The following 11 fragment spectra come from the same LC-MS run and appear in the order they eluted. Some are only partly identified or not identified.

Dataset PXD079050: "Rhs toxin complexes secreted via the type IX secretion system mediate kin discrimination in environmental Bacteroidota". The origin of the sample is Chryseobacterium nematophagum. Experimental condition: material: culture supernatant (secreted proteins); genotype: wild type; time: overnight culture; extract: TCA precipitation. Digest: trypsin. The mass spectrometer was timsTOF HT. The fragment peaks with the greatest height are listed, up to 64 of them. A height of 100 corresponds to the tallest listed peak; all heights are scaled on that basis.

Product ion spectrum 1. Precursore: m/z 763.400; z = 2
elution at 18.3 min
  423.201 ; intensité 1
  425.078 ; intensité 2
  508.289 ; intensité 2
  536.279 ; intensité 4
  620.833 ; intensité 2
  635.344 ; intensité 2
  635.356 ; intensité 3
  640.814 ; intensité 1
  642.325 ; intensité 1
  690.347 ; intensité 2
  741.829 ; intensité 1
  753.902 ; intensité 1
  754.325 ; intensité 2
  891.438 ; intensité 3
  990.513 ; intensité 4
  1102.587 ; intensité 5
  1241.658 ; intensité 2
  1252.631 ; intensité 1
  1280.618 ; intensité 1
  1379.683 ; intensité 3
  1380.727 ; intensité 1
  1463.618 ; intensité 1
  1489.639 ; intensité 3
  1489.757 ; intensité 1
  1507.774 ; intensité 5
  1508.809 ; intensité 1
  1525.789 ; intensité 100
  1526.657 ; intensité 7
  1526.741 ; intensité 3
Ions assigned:
* 891.438 = y8
* 990.513 = y9
* 620.833 = y11^2+
* 423.201 = b3
* 536.279 = b4
* 635.356 = b5
* 1280.618 = b11
* 640.814 = b11^2+
* 1379.683 = b12
* 690.347 = b12^2+
* 508.289 = a4
* 1525.789 = precursor
Plausible peptides:
1. K[+27.9949]EHLVEATNTEVK, probability 0.35
2. something else, probability 0.65

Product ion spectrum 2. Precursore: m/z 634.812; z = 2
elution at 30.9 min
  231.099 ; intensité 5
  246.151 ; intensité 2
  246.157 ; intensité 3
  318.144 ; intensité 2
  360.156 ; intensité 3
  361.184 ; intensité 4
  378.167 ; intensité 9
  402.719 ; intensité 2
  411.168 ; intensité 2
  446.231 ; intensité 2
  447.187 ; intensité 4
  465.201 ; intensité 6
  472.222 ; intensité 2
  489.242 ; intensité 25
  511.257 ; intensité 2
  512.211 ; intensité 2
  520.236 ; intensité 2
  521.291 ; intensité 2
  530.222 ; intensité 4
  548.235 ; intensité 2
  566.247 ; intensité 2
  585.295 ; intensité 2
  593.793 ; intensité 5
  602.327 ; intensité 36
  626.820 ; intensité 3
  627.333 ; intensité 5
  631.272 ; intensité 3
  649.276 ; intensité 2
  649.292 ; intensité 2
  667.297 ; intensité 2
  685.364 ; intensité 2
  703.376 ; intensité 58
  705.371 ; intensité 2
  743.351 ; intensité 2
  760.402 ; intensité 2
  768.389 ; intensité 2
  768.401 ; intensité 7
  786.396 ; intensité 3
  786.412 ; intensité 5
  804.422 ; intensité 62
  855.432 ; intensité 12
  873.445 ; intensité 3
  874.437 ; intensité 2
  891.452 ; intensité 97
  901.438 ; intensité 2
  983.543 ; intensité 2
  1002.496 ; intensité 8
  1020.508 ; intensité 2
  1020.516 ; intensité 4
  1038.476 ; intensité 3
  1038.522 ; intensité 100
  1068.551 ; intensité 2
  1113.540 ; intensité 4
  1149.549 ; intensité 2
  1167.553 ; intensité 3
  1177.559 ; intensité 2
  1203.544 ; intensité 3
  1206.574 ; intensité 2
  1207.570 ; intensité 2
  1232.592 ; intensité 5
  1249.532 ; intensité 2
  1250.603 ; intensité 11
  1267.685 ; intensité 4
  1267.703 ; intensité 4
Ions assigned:
* 246.157 = y2
* 361.184 = y3
* 489.242 = y4
* 602.327 = y5
* 703.376 = y6
* 804.422 = y7
* 402.719 = y7^2+
* 891.452 = y8
* 446.231 = y8^2+
* 1038.522 = y9
* 231.099 = b2
* 378.167 = b3
* 465.201 = b4
* 566.247 = b5
* 667.297 = b6
* 585.295 = y5-17
* 685.364 = y6-18
* 786.412 = y7-18
* 873.445 = y8-18
* 874.437 = y8-17
* 1020.508 = y9-18
* 511.257 = y9-17^2+
* 1149.549 = y10-18
* 360.156 = b3-18
* 447.187 = b4-18
* 548.235 = b5-18
Plausible peptides:
1. TEFSTTLQN[+0.9840]AR, probability 0.95
Modified residues: deamidation on N9
Molecular formula: C53H85N15O21
Calculated monoisotopic mass: 1267.6044 Da
Bond coverage: 8 of 10

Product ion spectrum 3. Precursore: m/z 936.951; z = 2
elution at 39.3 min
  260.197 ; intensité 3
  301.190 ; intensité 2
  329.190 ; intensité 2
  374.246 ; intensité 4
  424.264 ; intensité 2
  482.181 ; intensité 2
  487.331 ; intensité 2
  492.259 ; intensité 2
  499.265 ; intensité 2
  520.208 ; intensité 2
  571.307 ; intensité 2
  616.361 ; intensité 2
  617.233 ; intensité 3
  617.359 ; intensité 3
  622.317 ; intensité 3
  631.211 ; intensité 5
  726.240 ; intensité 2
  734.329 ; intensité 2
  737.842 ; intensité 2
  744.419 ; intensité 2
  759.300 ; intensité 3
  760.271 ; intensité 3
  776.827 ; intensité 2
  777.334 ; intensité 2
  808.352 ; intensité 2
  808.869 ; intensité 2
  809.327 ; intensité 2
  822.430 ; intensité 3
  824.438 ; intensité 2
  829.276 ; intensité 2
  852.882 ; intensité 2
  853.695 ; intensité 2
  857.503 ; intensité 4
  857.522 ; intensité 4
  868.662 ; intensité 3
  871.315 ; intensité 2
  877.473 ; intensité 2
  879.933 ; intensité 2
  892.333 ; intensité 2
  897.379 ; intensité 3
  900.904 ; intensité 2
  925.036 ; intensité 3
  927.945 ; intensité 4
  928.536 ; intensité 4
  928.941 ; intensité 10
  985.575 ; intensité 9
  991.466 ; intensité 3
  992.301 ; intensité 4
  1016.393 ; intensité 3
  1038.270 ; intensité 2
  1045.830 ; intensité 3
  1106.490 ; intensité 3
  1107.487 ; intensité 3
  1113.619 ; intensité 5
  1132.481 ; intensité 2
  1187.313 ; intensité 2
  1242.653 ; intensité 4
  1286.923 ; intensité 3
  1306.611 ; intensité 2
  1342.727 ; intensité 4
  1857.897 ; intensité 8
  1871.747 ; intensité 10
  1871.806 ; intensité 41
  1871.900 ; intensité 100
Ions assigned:
* 260.197 = y2
* 374.246 = y3
* 487.331 = y4
* 616.361 = y5
* 744.419 = y6
* 857.503 = y7
* 928.536 = y8
* 985.575 = y9
* 1113.619 = y10
* 1242.653 = y11
* 822.430 = y15^2+
* 879.933 = y16^2+
* 760.271 = b7
* 1016.393 = b10
* 871.315 = b8-17
* 927.945 = precursor-18^2+
Plausible peptides:
1. NDN[+0.9840]GQTEQGALQQ[+0.9840]LNIK, probability 0.35
2. NDN[+0.9840]GQTEQGALQQLN[+0.9840]IK, probability 0.30
3. NDNGQ[+0.9840]TEQGALQQ[+0.9840]LNIK, probability 0.10
4. NDNGQ[+0.9840]TEQGALQQLN[+0.9840]IK, probability 0.10

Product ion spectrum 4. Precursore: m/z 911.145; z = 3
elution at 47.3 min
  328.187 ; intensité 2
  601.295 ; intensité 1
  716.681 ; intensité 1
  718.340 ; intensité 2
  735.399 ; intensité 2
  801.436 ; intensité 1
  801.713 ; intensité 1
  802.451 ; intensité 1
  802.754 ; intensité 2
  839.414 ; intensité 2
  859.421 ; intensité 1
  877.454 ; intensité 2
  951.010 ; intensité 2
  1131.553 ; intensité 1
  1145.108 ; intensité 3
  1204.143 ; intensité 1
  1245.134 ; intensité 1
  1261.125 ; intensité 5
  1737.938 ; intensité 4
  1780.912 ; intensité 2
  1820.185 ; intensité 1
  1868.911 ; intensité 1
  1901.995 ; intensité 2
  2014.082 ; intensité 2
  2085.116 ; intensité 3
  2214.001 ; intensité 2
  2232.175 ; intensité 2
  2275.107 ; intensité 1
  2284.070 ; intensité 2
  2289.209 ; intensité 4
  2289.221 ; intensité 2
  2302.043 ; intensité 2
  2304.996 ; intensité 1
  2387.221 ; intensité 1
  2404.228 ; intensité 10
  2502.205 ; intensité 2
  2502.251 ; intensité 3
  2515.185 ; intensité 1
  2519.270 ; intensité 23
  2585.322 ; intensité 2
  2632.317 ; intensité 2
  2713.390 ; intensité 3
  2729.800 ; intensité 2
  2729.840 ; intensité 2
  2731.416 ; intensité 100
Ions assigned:
* 735.399 = y6
* 1737.938 = y15
* 951.010 = y16^2+
* 2014.082 = y17
* 2085.116 = y18
* 2232.175 = y19
* 2289.209 = y20
* 1145.108 = y20^2+
* 2404.228 = y21
* 2519.270 = y22
* 2632.317 = y23
* 328.187 = b3
* 718.340 = b7
* 1131.553 = b10
* 1868.911 = b17
* 2585.322 = b23
* 2387.221 = y21-17
* 2502.251 = y22-17
* 2731.416 = precursor
Plausible peptides:
1. VIDN[+0.9840]GFAIYHGPINQ[+0.9840]NLKFENVVK, probability 0.45
2. VIDN[+0.9840]GFAIYHGPINQN[+0.9840]LKFENVVK, probability 0.25
3. VIDN[+0.9840]GFAIYHGPIN[+0.9840]QNLKFENVVK, probability 0.25

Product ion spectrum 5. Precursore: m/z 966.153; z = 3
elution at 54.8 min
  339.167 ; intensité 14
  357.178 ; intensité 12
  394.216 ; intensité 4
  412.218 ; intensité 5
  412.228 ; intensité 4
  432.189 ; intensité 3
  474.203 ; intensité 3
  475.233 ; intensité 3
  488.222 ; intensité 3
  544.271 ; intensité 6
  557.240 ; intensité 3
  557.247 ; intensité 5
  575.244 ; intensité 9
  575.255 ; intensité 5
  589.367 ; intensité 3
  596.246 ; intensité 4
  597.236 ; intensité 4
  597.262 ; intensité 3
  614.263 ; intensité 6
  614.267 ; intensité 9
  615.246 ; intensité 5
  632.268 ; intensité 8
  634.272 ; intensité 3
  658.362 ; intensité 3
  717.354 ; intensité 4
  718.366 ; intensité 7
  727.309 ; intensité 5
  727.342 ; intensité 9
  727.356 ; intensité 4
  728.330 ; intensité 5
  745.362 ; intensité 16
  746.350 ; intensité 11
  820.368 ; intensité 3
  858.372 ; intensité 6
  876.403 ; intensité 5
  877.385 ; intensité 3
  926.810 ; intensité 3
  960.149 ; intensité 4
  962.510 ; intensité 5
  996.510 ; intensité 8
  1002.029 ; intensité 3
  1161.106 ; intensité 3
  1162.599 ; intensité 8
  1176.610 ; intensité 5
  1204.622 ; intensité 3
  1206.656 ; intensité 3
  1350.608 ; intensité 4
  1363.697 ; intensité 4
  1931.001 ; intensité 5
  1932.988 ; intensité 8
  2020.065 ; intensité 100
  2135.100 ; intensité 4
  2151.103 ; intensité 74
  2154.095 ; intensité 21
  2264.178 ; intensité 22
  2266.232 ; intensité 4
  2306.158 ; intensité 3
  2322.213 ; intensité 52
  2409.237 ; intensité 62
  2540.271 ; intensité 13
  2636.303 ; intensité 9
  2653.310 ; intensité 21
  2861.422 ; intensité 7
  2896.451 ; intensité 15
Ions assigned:
* 589.367 = y5
* 1176.610 = y10
* 2020.065 = y18
* 2151.103 = y19
* 2264.178 = y20
* 1161.106 = y21^2+
* 1204.622 = y22^2+
* 2653.310 = y24
* 357.178 = b3
* 488.222 = b4
* 575.244 = b5
* 632.268 = b6
* 745.362 = b7
* 876.403 = b8
* 1002.029 = y18-17^2+
* 2636.303 = y24-17
* 339.167 = b3-18
* 557.240 = b5-18
* 614.263 = b6-18
* 615.246 = b6-17
* 727.342 = b7-18
* 728.330 = b7-17
* 858.372 = b8-18
* 717.354 = a7
* 960.149 = precursor-17^3+
* 432.189 = internal PGNY
Plausible peptides:
1. EINMSGIMPGNYIISVETQTQTVNKK as its M+1 isotope, probability 0.75
2. something else, probability 0.25

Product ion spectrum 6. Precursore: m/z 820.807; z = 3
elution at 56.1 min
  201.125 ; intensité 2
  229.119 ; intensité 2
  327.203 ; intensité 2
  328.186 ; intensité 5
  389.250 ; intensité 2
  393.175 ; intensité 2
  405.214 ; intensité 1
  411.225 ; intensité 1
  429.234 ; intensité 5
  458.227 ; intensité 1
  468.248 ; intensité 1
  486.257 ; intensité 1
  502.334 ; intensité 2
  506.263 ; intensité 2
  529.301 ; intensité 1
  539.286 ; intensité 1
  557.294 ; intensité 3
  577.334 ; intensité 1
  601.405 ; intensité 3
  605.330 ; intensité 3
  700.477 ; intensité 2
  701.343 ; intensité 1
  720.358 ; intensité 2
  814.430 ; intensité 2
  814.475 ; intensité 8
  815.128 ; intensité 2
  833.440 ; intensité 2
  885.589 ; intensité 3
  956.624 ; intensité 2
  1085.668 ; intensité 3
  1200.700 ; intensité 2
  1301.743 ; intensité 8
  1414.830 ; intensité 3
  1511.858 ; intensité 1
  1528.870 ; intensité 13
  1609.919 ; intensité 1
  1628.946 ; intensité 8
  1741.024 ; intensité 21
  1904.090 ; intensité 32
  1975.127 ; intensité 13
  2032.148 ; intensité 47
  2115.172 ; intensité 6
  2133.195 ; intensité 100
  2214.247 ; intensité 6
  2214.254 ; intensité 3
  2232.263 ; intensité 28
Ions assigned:
* 389.250 = y3
* 502.334 = y4
* 601.405 = y5
* 700.477 = y6
* 885.589 = y8
* 956.624 = y9
* 1085.668 = y10
* 1200.700 = y11
* 1301.743 = y12
* 1414.830 = y13
* 1528.870 = y14
* 814.475 = y15^2+
* 1741.024 = y16
* 1904.090 = y17
* 1975.127 = y18
* 2032.148 = y19
* 2133.195 = y20
* 2232.263 = y21
* 229.119 = b2
* 328.186 = b3
* 429.234 = b4
* 486.257 = b5
* 557.294 = b6
* 720.358 = b7
* 833.440 = b8
* 1511.858 = y14-17
* 1609.919 = y15-18
* 2115.172 = y20-18
* 2214.247 = y21-18
* 411.225 = b4-18
* 468.248 = b5-18
* 539.286 = b6-18
* 201.125 = a2
* 529.301 = a6
* 815.128 = precursor-17^3+
* 327.203 = internal LVN
* 393.175 = internal TGAY
* 405.214 = internal GAYL
Plausible peptides:
1. N[+0.9840]LVTGAYLVNITDEAGKVVLNKK, probability 0.90
Modified residues: deamidation on N1
Molecular formula: C110H186N28O35
Calculated monoisotopic mass: 2459.3635 Da
Bond coverage: 18 of 22

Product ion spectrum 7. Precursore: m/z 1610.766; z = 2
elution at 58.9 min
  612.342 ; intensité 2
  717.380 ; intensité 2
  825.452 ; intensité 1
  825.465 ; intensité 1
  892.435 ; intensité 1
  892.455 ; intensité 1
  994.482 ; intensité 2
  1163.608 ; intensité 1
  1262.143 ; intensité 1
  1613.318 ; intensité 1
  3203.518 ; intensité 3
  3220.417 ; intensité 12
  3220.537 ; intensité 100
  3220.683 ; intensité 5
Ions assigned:
* 717.380 = y6
* 994.482 = y8
* 825.452 = b8
* 612.342 = y5-18
Plausible peptides:
1. VQNALGEIIN[+0.9840]GYYDSGTNFPANYSVDIQR as its M+1 isotope, probability 0.25
2. VQNALGEIIN[+0.9840]GYYDSGTN[+0.9840]FPANYSVDIQR, probability 0.15
3. VQNALGEIINGYYDSGTN[+0.9840]FPANYSVDIQR as its M+1 isotope, probability 0.05
4. something else, probability 0.55

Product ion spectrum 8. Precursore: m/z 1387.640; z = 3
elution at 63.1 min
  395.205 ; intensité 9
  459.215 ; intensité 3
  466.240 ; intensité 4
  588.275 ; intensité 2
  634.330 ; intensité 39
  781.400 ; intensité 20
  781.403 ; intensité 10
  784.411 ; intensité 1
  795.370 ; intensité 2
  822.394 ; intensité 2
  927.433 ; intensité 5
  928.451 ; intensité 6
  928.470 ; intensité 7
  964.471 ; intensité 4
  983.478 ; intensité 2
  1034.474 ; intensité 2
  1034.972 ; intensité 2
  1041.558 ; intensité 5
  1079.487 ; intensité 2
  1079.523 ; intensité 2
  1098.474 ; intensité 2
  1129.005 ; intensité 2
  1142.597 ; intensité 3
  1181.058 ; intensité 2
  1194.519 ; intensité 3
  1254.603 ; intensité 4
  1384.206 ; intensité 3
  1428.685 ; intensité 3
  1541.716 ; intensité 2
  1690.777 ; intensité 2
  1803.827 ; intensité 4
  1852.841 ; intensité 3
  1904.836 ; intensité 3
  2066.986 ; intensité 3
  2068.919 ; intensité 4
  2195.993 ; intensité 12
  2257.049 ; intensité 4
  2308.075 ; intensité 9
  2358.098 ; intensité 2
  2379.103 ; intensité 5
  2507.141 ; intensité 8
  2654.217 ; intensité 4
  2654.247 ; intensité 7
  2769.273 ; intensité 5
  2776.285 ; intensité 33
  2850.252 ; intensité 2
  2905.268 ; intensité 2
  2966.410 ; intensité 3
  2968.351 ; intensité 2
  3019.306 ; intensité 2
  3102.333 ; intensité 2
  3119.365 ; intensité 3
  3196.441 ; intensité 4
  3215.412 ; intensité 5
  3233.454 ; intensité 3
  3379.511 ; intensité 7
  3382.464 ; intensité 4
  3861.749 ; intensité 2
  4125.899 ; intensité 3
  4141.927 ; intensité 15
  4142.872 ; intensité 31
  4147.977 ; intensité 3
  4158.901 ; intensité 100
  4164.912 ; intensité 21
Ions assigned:
* 395.205 = y3
* 466.240 = y4
* 634.330 = y6
* 781.400 = y7
* 928.470 = y8
* 1041.558 = y9
* 1142.597 = y10
* 1428.685 = y13
* 822.394 = y15^2+
* 1803.827 = y16
* 1904.836 = y17
* 1034.474 = y18^2+
* 2195.993 = y19
* 1098.474 = y19^2+
* 1254.603 = y23^2+
* 2769.273 = y25
* 1541.716 = y28^2+
* 459.215 = b5
* 964.471 = b10
* 1079.487 = b11
* 1194.519 = b12
* 1852.841 = b19
* 2257.049 = b22
* 2358.098 = b23
* 2905.268 = b28
* 3019.306 = b29
* 3233.454 = b31
* 588.275 = b6-18
* 3102.333 = b30-18
* 3215.412 = b31-18
* 1034.972 = y18^2+ isotope
Plausible peptides:
1. SNVGTFSTGLDDPTNFGAALQYTC[+57.0215]TNN[+0.9840]GNTLFFPAAGYR, probability 0.85
2. SNVGTFSTGLDDPTNFGAALQYTC[+57.0215]TNNGN[+0.9840]TLFFPAAGYR, probability 0.10
Modified residues: carbamidomethylation on C24 and deamidation on N27
Molecular formula: C183H266N48O62S
Calculated monoisotopic mass: 4159.8858 Da
Bond coverage: 21 of 38

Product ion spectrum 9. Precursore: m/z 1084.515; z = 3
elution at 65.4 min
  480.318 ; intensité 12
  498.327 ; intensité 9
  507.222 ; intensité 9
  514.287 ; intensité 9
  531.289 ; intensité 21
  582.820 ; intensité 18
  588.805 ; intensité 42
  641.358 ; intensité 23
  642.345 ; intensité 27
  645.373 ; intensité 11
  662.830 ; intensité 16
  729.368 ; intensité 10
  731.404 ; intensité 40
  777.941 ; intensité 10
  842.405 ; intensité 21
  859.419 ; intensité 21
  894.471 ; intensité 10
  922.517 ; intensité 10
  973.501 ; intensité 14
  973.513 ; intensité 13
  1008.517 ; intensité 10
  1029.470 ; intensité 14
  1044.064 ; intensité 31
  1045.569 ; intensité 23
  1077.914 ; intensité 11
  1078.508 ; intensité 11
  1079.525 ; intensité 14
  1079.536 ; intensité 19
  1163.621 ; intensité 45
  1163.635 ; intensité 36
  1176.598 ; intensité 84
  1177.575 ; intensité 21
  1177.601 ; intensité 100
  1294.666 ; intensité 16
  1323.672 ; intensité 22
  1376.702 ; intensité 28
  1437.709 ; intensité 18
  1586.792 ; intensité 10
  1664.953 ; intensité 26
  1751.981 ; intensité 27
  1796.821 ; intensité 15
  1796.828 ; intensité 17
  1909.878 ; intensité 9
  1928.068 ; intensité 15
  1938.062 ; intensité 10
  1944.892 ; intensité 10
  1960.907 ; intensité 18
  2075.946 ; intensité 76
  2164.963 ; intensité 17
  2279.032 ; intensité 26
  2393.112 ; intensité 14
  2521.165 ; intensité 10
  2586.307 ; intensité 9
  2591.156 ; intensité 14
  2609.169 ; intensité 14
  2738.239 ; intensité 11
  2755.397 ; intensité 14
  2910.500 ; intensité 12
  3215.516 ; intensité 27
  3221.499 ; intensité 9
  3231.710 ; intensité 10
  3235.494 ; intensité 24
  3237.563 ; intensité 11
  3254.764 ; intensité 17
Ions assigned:
* 531.289 = y4
* 731.404 = y6
* 894.471 = y7
* 1008.517 = y8
* 1079.536 = y9
* 1176.598 = y10
* 588.805 = y10^2+
* 1323.672 = y11
* 1437.709 = y12
* 1960.907 = y17
* 2164.963 = y19
* 2279.032 = y20
* 2738.239 = y24
* 514.287 = b5
* 642.345 = b6
* 729.368 = b7
* 973.501 = b9
* 2075.946 = b19
* 2521.165 = b23
* 842.405 = b8-18
* 1796.821 = b17-18
* 2591.156 = b24-17
* 1078.508 = precursor-18^3+
* 1177.601 = y10 isotope
Plausible peptides:
1. VQ[+0.9840]TALQSMLNGFYDSGTNFPANYSIDIQR, probability 0.90
Modified residues: deamidation on Q2
Molecular formula: C143H215N37O48S
Calculated monoisotopic mass: 3250.5241 Da
Bond coverage: 14 of 28

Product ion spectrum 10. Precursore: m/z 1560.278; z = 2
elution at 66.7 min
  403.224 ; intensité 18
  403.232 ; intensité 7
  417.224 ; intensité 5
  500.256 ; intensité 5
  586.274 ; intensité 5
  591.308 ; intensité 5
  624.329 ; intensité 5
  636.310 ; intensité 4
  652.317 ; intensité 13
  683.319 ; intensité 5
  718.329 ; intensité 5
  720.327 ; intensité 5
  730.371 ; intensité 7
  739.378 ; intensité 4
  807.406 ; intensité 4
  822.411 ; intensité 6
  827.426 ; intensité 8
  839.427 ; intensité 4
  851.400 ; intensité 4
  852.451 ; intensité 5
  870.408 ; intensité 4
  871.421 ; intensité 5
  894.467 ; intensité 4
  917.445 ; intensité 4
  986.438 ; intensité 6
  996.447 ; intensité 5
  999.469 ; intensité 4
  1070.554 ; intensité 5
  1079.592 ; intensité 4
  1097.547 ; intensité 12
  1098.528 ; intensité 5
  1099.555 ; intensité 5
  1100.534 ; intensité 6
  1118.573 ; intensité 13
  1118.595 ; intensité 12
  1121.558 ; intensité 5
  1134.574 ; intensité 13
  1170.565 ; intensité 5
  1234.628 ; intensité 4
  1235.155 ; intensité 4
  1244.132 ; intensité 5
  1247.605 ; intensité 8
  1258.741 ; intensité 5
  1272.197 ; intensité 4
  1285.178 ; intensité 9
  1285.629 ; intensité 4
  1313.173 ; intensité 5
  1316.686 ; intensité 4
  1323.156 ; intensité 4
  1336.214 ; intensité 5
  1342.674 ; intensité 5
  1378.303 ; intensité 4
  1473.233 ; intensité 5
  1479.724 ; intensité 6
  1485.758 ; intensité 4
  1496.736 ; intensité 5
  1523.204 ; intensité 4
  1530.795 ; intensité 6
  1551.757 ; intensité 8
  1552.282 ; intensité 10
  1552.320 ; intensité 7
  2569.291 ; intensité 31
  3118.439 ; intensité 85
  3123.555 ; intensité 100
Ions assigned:
* 403.232 = y5
* 1118.573 = y11
* 1247.605 = y12
* 1234.628 = y24^2+
* 652.317 = b7
* 870.408 = b9
* 1098.528 = b11
* 500.256 = y6-17
* 1551.757 = precursor-17^2+
Plausible peptides:
1. AGFYGGVFAN[+0.9840]IPVASSFSVQ[+0.9840]PEVLYNGAGAK, probability 0.35
2. AGFYGGVFAN[+0.9840]IPVASSFSVQPEVLYNGAGAK as its M+1 isotope, probability 0.15
3. something else, probability 0.50

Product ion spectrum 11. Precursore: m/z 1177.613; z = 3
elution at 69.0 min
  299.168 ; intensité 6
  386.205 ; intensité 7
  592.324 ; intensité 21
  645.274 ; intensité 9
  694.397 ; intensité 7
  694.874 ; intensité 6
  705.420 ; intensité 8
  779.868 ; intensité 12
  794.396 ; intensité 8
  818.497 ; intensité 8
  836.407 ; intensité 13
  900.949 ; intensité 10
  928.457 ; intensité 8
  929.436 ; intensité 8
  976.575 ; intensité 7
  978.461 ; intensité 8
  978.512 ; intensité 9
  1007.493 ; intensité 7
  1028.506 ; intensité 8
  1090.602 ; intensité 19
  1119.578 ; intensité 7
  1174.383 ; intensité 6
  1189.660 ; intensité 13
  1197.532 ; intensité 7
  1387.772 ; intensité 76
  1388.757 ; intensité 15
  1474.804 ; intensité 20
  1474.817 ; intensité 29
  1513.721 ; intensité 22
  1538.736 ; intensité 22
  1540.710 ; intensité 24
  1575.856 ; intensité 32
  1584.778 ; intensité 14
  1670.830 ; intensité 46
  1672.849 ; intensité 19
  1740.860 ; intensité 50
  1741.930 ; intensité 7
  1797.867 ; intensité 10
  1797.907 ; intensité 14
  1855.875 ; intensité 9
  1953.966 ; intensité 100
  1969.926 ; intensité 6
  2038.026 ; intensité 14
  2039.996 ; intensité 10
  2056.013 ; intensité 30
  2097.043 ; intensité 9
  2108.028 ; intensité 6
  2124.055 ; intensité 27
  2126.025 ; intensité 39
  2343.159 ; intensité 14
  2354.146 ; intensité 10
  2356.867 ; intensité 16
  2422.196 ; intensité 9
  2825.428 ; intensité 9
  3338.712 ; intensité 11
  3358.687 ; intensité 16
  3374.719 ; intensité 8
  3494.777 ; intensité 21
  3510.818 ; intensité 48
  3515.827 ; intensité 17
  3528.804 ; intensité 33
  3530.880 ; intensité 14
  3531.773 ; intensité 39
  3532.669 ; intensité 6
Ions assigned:
* 592.324 = y6
* 705.420 = y7
* 818.497 = y8
* 976.575 = y10
* 1090.602 = y11
* 1189.660 = y12
* 1387.772 = y14
* 694.397 = y14^2+
* 1474.817 = y15
* 1575.856 = y16
* 3374.719 = y32
* 1197.532 = b11
* 1540.710 = b14-18
* 2039.996 = b19-17
* 2126.025 = b20-18
* 386.205 = internal ANVT
Plausible peptides:
1. GVPPC[+57.0215]NNSQ[+0.9840]LQ[+0.9840]FTLLANVTSPTVNSAILSATSVK, probability 0.15
2. GVPPC[+57.0215]NN[+0.9840]SQLQ[+0.9840]FTLLANVTSPTVNSAILSATSVK, probability 0.15
3. GVPPC[+57.0215]N[+0.9840]NSQLQ[+0.9840]FTLLANVTSPTVNSAILSATSVK, probability 0.15
4. GVPPC[+57.0215]NN[+0.9840]SQ[+0.9840]LQFTLLANVTSPTVNSAILSATSVK, probability 0.15
5. something else, probability 0.40